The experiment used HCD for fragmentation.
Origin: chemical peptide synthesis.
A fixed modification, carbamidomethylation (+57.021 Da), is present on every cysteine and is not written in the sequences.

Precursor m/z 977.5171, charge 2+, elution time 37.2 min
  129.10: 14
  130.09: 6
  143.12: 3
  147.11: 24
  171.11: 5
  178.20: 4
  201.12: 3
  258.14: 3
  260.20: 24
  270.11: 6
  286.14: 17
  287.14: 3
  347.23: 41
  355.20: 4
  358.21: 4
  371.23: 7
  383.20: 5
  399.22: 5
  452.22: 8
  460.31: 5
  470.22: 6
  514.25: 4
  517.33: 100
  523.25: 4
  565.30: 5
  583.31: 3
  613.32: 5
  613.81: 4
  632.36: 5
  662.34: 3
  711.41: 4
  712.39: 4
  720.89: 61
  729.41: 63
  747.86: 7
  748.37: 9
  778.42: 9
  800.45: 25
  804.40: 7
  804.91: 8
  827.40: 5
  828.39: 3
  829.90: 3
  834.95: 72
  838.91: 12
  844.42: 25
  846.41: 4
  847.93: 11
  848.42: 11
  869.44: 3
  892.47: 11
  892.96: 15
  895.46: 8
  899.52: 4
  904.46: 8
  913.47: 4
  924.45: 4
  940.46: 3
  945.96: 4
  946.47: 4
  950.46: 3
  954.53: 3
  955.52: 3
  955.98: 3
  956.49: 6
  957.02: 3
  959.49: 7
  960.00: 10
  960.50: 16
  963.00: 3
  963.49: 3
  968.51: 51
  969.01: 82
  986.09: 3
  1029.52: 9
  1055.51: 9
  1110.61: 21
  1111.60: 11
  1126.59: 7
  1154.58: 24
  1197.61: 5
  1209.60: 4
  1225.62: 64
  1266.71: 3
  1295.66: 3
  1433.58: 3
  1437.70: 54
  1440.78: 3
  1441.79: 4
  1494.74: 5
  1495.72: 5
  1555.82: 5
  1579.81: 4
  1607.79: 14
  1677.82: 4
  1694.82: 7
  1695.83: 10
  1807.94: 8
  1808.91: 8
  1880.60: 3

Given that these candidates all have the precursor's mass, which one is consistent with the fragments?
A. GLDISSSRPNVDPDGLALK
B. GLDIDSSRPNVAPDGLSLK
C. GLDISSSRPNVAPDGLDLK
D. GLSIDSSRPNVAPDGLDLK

It is B, GLDIDSSRPNVAPDGLSLK.

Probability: 0.99
Fragment assignments:
| m/z | ion |
|---|---|
| 129.10 | y1-H2O |
| 130.09 | y1-NH3 |
| 143.12 | a2 |
| 147.11 | y1 |
| 171.11 | b2 |
| 201.12 | internal LS |
| 258.14 | a3 |
| 260.20 | y2 |
| 270.11 | internal PDG |
| 286.14 | b3 |
| 347.23 | y3 |
| 371.23 | a4 |
| 383.20 | internal VAPD |
| 399.22 | b4 |
| 460.31 | y4 |
| 470.22 | internal PDGLS |
| 514.25 | b5 |
| 517.33 | y5 |
| 583.31 | internal PDGLSL |
| 613.32 | b12^2+ |
| 632.36 | y6 |
| 711.41 | y7-H2O |
| 712.39 | y7-NH3 |
| 720.89 | y14^2+ |
| 729.41 | y7 |
| 747.86 | b15^2+ |
| 748.37 | b15^2+ 13C |
| 778.42 | y15^2+ |
| 800.45 | y8 |
| 804.40 | b16^2+ |
| 804.91 | b16^2+ 13C |
| 834.95 | y16^2+ |
| 838.91 | b17-H2O^2+ |
| 844.42 | b8 |
| 847.93 | b17^2+ |
| 892.47 | y17^2+ |
| 895.46 | b18-H2O^2+ |
| 899.52 | y9 |
| 904.46 | b18^2+ |
| 924.45 | b9-NH3 |
| 968.51 | parent-H2O^2+ |
| 969.01 | parent-NH3^2+ |
| 1055.51 | b10 |
| 1110.61 | y11 |
| 1126.59 | a11 |
| 1154.58 | b11 |
| 1225.62 | b12 |
| 1266.71 | y12 |
| 1437.70 | b14 |
| 1440.78 | y14 |
| 1441.79 | y14 13C |
| 1555.82 | y15 |
| 1579.81 | a16 |
| 1607.79 | b16 |
| 1677.82 | b17-NH3 |
| 1694.82 | b17 |
| 1695.83 | b17 13C |
| 1807.94 | b18 |